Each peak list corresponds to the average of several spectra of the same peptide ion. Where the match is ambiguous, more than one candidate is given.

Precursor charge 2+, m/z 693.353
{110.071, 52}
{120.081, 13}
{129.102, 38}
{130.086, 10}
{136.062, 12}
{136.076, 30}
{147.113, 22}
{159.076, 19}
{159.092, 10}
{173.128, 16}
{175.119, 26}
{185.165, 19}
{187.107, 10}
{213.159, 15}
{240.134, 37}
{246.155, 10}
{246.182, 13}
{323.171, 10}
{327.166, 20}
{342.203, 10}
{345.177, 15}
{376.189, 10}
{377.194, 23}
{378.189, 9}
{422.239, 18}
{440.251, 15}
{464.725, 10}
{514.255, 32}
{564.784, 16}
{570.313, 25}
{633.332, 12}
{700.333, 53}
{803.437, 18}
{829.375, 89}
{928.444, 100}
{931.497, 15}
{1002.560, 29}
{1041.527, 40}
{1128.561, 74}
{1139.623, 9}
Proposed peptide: GTVSLVEWHMAR, probability 99%
PTMs: none
Chemical formula: C61H96N18O17S
Calculated mass: 1384.6922 Da
Explained intensity: 69%
Backbone bonds with an ion: 10 of 11
Protein: Uncharacterized protein YigA (yigA, P23305)
Location: 49-60
Species: Escherichia coli
Residues the ladder does not order: G1-T2
Fragment assignments:
{110.071, 52} immonium H
{120.081, 13} unknown
{129.102, 38} unknown
{130.086, 10} unknown
{136.062, 12} unknown
{136.076, 30} unknown
{147.113, 22} unknown
{159.076, 19} b2
{159.092, 10} immonium W
{173.128, 16} unknown
{175.119, 26} y1
{185.165, 19} int(LV-CO)
{187.107, 10} int(VS)
{213.159, 15} int(LV)
{240.134, 37} b3-H2O
{246.155, 10} y2
{246.182, 13} unknown
{323.171, 10} unknown
{327.166, 20} b4-H2O
{342.203, 10} int(LVE)
{345.177, 15} b4
{376.189, 10} unknown
{377.194, 23} y3
{378.189, 9} unknown
{422.239, 18} unknown
{440.251, 15} b5-H2O
{464.725, 10} y7^2
{514.255, 32} y4
{564.784, 16} y9^2
{570.313, 25} unknown
{633.332, 12} unknown
{700.333, 53} y5
{803.437, 18} unknown
{829.375, 89} y6
{928.444, 100} y7
{931.497, 15} unknown
{1002.560, 29} unknown
{1041.527, 40} y8
{1128.561, 74} y9
{1139.623, 9} unknown

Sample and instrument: The sample analysed here came from Escherichia coli. Fragmentation mode: HCD.